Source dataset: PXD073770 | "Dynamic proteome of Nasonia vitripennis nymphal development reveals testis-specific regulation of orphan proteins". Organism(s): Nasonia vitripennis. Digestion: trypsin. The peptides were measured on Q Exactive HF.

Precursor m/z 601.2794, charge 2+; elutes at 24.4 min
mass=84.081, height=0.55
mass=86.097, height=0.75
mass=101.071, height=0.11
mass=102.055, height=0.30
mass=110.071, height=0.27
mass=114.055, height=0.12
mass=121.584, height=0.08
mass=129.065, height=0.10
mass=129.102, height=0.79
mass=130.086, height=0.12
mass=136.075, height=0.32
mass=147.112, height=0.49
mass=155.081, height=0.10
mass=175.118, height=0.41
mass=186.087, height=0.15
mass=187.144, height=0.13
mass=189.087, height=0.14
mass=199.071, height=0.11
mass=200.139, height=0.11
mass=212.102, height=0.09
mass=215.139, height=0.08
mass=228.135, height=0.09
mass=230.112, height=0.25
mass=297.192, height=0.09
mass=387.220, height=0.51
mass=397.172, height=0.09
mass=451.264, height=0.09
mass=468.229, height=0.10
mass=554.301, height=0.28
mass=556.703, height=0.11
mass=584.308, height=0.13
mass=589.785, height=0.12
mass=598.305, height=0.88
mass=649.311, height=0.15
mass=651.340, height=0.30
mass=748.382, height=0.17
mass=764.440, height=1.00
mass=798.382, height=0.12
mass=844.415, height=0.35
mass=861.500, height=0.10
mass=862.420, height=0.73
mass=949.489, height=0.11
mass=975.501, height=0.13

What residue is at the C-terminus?
Arginine, written R.

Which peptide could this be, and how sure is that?
TSSQM(+15.99)AELYR, very high

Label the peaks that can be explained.
86.097 [L/I immonium], 101.071 [Q immonium], 102.055 [E immonium], 136.075 [Y immonium], 175.118 [y1], 189.087 [b2], 451.264 [y3], 651.340 [y5], 798.382 [y6]

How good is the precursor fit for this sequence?
The calculated m/z equals 601.2795; accordingly, the error equals -0.2 ppm.

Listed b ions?
b2.